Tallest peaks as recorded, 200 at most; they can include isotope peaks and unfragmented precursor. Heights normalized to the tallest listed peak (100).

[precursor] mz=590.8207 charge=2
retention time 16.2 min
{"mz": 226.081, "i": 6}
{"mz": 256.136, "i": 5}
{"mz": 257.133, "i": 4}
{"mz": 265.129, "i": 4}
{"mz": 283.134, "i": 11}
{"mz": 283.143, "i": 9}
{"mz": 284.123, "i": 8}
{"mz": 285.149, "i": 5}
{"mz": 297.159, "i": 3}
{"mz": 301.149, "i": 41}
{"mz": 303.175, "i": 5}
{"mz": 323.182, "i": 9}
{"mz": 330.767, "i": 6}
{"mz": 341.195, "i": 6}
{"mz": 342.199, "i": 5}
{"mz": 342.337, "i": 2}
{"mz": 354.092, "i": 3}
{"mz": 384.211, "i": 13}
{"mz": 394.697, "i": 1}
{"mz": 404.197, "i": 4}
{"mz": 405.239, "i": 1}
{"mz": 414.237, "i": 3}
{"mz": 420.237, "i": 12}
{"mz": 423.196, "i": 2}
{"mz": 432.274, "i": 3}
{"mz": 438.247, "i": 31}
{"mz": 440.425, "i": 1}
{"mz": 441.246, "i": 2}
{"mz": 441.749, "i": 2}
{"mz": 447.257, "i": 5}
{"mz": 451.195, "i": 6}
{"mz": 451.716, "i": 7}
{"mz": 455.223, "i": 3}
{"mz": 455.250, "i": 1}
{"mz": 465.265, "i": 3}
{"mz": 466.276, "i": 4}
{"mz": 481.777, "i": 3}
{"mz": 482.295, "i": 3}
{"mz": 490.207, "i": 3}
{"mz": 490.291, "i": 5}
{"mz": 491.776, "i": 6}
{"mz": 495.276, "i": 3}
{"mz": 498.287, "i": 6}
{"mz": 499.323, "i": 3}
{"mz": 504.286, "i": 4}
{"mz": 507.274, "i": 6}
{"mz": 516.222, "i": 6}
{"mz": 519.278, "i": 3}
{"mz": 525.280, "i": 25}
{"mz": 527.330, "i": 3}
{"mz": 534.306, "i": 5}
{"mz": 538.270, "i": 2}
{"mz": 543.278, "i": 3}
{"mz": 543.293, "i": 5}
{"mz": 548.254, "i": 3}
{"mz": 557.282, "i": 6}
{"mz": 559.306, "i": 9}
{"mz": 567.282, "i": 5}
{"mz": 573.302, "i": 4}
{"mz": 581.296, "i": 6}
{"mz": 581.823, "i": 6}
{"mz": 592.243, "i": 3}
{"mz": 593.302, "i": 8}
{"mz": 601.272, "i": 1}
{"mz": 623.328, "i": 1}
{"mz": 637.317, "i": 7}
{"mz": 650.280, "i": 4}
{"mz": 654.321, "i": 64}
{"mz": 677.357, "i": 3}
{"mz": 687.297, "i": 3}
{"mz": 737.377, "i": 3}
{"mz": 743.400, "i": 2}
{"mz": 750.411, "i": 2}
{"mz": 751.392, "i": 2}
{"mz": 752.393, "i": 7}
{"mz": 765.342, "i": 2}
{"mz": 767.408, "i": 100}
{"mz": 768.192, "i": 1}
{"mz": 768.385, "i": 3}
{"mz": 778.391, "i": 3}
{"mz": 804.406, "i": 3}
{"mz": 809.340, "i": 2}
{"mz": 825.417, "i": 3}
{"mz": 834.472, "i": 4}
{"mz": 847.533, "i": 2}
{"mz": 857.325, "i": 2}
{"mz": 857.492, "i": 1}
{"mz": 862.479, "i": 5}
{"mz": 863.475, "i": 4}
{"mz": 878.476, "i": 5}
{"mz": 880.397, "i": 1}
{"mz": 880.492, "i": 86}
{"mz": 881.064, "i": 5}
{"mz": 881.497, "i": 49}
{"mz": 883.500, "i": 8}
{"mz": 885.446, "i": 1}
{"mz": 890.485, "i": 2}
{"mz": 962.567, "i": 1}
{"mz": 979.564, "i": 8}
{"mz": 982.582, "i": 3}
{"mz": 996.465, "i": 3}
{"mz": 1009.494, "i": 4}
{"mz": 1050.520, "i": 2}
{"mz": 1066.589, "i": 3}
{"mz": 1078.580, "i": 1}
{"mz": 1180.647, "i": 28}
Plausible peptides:
1. NSVLIESPHGK, high
Modified residues: none
Elemental formula: C51H85N15O17
Mass error: +1.7 ppm
Share of listed intensity explained: 62%
Species: Brucella abortus
Order taken from the database: H9-K11
Fragment matches:
341.195 y3
438.247 y4
525.280 y5
654.321 y6
767.408 y7
384.211 y7^2
880.492 y8
979.564 y9
490.291 y9^2
1066.589 y10
301.149 b3
414.237 b4
527.330 b5
743.400 b7
323.182 y3-18
420.237 y4-18
507.274 y5-18
862.479 y8-18
481.777 y9-17^2
283.143 b3-18
284.123 b3-17
499.323 a5
581.823 precursor-18^2
451.195 ESPH internal
863.475 y8-18 iso1
881.497 y8 iso1

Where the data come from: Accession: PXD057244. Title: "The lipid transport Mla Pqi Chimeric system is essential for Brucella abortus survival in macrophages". Organism: Brucella abortus. Recorded for this sample: material: cell lysate; extract: Strep-tag affinity pull-down of MpcA (MagStrep XT beads). The proteins underwent trypsin digestion. Instrument for these spectra: timsTOF Pro.